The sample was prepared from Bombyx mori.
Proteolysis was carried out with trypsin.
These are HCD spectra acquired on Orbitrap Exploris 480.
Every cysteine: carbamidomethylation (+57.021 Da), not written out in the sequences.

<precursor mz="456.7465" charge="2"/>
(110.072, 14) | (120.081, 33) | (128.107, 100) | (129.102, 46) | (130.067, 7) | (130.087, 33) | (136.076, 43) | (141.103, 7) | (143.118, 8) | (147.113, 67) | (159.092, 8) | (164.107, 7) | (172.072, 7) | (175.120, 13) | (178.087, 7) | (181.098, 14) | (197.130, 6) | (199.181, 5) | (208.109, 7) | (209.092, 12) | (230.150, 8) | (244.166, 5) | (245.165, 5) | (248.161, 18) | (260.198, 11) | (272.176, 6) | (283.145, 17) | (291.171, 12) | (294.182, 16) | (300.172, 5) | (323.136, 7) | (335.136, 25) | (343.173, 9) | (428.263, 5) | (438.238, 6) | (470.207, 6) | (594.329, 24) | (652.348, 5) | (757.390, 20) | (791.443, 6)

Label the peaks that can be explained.
128.107 is a1, 129.102 is y1-H2O, 130.087 is y1-NH3, 136.076 is immonium Y, 147.113 is y1, 172.072 is int(GN), 260.198 is y2, 291.171 is a2, 335.136 is int(YGN), 594.329 is y5, 757.390 is y6

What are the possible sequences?
- (ac)-LYGNYLK | 0.90

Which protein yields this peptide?
Glucose-methanol-choline oxidoreductase N-terminal domain-containing protein (A0A8R1WIU0), residues 574 to 580.

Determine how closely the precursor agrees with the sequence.
That is an error of +3.5 ppm, since the calculated m/z is 456.7449.